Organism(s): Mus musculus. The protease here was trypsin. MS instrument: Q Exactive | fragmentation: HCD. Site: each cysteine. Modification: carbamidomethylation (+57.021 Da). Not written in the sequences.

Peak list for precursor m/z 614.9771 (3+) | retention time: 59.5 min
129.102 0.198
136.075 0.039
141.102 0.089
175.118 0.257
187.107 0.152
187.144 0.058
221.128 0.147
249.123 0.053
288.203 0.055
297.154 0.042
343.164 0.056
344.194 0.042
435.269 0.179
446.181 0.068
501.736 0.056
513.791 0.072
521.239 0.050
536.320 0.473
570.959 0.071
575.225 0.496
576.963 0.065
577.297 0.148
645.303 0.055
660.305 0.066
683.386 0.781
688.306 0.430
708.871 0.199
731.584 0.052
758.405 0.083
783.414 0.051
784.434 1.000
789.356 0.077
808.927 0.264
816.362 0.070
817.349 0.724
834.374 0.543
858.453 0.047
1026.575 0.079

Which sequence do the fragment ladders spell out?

The precursor's neutral mass is 1841.909 Da, given m/z 614.9771 and charge 3+.

With water plus a proton (19.018) as the starting point, the y ladder from the C-terminus reads:
y1 175.118: +156.100 = R
y2 288.203: +113.085 = L/I
y3 435.269: +147.066 = F
y4 536.320: +101.051 = T
y5 683.386: +147.066 = F
y6 784.434: +101.048 = T
y ion 1026.575: +242.141 = a gap, perhaps E + L/I, or K + N
From the last y ion to the intact peptide (MH+): 816.34 = residues not identified by this step

b series, reading in from the N-terminus, initial value a proton (1.007):
b ion 446.181: +445.174 = residues not identified by this step
b ion 575.225: +129.044 = E
b ion 688.306: +113.081 = L/I
b ion 817.349: +129.043 = E

So far the sequence reads <gap 445.174>ELE<gap 242.141>TFTFLR, with masses in place of the unread parts. I and L are not distinguished.

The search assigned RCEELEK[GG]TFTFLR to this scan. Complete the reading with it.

445.174: RC[Carbamidomethyl]E, 445.174 by calculation
242.141: K[GG], 242.138 by calculation
Total: 1841.909 Da calculated, 1841.909 Da from the precursor.

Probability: 99%
Interpreted peaks: y1 at 175.12, y2 at 288.20, y3 at 435.27, y4 at 536.32, y5 at 683.39, y6 at 784.43, y7 at 1026.58, y7++ at 513.79, b3 at 446.18, b4 at 575.23, b5 at 688.31, b6 at 817.35, b7-H2O++ at 521.24, b9-H2O++ at 645.30, a6 at 789.36, internal-TF-CO at 221.13, internal-TF at 249.12, internal-K[GG]T at 344.19